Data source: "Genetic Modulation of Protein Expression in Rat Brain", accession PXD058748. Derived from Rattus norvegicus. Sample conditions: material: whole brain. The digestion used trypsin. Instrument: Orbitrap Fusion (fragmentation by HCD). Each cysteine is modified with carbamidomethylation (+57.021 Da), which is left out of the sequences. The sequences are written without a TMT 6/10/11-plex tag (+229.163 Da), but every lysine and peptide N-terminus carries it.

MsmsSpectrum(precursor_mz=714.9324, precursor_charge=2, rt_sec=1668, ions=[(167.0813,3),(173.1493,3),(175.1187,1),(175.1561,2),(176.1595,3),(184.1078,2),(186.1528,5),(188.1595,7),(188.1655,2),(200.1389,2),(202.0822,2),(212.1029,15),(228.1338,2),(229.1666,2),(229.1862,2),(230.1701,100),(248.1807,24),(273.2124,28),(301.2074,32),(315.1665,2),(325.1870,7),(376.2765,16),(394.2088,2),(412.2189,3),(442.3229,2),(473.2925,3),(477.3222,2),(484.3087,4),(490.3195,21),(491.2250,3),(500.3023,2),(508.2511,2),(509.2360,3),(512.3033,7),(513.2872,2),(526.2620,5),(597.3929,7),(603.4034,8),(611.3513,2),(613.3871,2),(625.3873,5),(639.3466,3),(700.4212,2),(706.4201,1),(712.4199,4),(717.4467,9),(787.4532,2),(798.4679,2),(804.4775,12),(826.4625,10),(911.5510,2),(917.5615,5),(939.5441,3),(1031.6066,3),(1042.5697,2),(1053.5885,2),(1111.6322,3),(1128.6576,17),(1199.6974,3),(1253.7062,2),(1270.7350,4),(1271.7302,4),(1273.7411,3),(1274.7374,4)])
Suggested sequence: APNLSNINK (99%)
PTMs: only the fixed ones; Mass error: +0.0 ppm; Intensity explained: 79%; Backbone bonds with an ion: 8 of 8; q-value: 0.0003; Source protein: DNA ligase (Lig4, A6IWS2); Organism: Rattus norvegicus; Measured neutral mass: 1427.850 Da
Labelled peaks: 184.1078 (int PN-CO) | 200.1389 (int NL-CO) | 202.0822 (int SN) | 212.1029 (int PN) | 228.1338 (int NL) | 230.1701 (cleaved tag) | 273.2124 (a1+) | 301.2074 (b1+) | 315.1665 (int NLS) | 325.1870 (int PNL) | 376.2765 (y1+) | 412.2189 (int PNLS) | 473.2925 (y2-NH3+) | 484.3087 (a3+) | 490.3195 (y2+) | 512.3033 (b3+) | 526.2620 (int PNLSN) | 597.3929 (a4+) | 603.4034 (y3+) | 625.3873 (b4+) | 639.3466 (int PNLSNI) | 700.4212 (y4-NH3+) | 706.4201 (precursor-NH3++) | 712.4199 (b5+) | 717.4467 (y4+) | 787.4532 (y5-NH3+) | 798.4679 (a6+) | 804.4775 (y5+) | 826.4625 (b6+) | 911.5510 (a7+) | 917.5615 (y6+) | 939.5441 (b7+) | 1031.6066 (y7+) | 1053.5885 (b8+) | 1111.6322 (y8-NH3+) | 1128.6576 (y8+)